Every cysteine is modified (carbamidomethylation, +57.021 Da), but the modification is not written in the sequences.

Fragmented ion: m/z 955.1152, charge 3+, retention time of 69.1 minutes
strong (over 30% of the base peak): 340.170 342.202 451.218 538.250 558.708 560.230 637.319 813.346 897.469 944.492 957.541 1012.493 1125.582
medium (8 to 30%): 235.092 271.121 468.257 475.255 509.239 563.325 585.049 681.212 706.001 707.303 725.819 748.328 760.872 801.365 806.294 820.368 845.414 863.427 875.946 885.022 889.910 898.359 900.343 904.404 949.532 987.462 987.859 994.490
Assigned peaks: 1125.582 y9 | 538.250 y4 | 1012.493 y8 | 560.230 b6 | 897.469 y7 | 637.319 y5 | 342.202 LLD internal | 475.255 DFLV internal | 994.490 y8-18 | 707.303 b7
Match: ATNGDTFLGGEDFDNALLDFLVN(deam)EFK
Confidence in the match: leaning, 70%
Alternatives: none of these - doubtful, 30%
Precursor neutral mass: 2862.324 Da

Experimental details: Sampled organism(s): Arabidopsis thaliana. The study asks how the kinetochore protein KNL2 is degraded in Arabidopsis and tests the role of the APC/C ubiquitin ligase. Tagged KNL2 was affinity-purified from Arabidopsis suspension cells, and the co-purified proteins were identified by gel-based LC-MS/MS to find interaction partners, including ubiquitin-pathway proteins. Recorded for this sample: extract: IgG bead affinity purification, in-gel tryptic digest. Digestion protease: trypsin. Analysis was carried out on maXis.